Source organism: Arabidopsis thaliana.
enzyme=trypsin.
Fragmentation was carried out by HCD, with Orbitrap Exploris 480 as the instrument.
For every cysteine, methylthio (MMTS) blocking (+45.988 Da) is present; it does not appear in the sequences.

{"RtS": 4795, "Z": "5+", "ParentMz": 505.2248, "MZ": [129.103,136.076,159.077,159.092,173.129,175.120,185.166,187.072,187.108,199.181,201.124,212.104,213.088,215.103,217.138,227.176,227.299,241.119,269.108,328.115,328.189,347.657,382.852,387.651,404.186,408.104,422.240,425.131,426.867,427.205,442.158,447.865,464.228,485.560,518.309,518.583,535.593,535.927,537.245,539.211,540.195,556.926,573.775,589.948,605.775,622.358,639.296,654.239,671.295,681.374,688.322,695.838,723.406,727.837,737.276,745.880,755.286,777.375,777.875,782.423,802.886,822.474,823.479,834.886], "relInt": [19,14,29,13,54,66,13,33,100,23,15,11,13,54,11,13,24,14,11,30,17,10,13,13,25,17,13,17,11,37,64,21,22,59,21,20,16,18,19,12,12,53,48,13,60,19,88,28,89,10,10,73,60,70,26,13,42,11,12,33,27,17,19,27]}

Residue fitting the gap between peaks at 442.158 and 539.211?
The gap amounts to 97.053; the matching residue is proline (P) at residue mass 97.053.

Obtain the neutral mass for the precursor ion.
A neutral mass of 2521.088 Da follows from (m/z − 1.00728) × 5.

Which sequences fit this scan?
1. NPDDPDTVDVIMHM[Oxidation]LDRDHDR: 98%

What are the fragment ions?
y1	175.12
y3	427.21
y8^2	537.25
y9^2	605.78
y9^3	404.19
y10^2	671.30
y10^3	447.87
y11^2	727.84
y11^3	485.56
y12^2	777.38
y12^3	518.58
y13^2	834.89
y13^3	556.93
y14^3	589.95
b2	212.10
b4	442.16
b5	539.21
b6	654.24
b7	755.29
y9-CH4SO^2	573.78
y10-CH4SO^2	639.30
y11-CH4SO^2	695.84
y13-CH4SO^2	802.89
b4-NH3	425.13
b7-H2O	737.28
int TV-CO	173.13
int VD-CO	187.11
int TV	201.12
int PD	213.09
int VD	215.10
int MH	269.11
int PDD	328.12
int DVI	328.19
int PDDPD	540.20
y12^2 13C	777.88

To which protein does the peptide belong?
Filaggrin-2 (FLG2, Q5D862, Homo sapiens), residues 47 to 67.

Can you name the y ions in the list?
y1, y3, y8, y9, y10, y11, y12, y13 and y14.

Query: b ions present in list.
b2, b4, b5, b6 and b7.